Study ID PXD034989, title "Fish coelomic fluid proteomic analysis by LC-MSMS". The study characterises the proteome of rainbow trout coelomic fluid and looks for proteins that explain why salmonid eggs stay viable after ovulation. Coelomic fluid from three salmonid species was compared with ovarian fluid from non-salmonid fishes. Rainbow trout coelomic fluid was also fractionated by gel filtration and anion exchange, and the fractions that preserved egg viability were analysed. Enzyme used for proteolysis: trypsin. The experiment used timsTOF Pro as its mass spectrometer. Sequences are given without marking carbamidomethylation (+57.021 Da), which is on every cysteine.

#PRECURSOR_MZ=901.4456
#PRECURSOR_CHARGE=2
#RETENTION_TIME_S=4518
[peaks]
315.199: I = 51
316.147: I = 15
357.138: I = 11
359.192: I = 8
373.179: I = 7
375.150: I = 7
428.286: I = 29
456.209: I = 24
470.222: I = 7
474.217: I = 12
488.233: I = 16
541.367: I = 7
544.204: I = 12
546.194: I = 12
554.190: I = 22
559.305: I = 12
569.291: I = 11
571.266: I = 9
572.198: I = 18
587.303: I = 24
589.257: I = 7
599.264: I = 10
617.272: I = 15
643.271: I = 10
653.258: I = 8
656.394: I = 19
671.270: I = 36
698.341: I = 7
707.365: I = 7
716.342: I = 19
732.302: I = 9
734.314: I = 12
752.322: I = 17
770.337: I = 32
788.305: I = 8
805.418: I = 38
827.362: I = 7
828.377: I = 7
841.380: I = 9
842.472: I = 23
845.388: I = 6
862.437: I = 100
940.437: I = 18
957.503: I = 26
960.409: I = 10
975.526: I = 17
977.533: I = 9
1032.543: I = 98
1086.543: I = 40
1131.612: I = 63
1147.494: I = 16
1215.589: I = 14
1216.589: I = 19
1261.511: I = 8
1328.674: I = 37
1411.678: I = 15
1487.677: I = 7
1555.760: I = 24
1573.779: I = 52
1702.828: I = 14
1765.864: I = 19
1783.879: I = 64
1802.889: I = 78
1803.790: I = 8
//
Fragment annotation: 1573.779: y14; 315.199: y3; 1086.543: y9; 1328.674: y11; 428.286: y4; 957.503: y8; 456.209: b5-H2O; 1555.760: y14-H2O; 587.303: b6; 842.472: y7; 656.394: y6; 1216.589: y10 iso1; 716.342: b7; 316.147: b3; 1215.589: y10; 1702.828: y15; 474.217: b5; 559.305: a6; 569.291: b6-H2O; 960.409: b9; 359.192: internal-SGTL; 1261.511: b11; 375.150: internal-ESGT; 541.367: y5; 827.362: b8-H2O; 698.341: b7-H2O; 1487.677: b13; 845.388: b8
ID: VESGTLEEDWDILPAK
Probability correct: 0.99
Theoretical neutral mass: 1800.8782 Da
Precursor mass error: -0.8 ppm
Share of listed intensity explained: 39%
Bonds covered: 12 of 15
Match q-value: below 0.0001
Observed mass: 1800.877 Da
Probable co-eluting peptide: M[+15.9949]SSSYVVGIGPFGDITR, charge 2, m/z 901.44; its peaks: 572.198: b5; 671.270: b6; 770.337: b7; 805.418: y7; 862.437: y8; 940.437: b9; 975.526: y9; 1032.543: y10; 1131.612: y11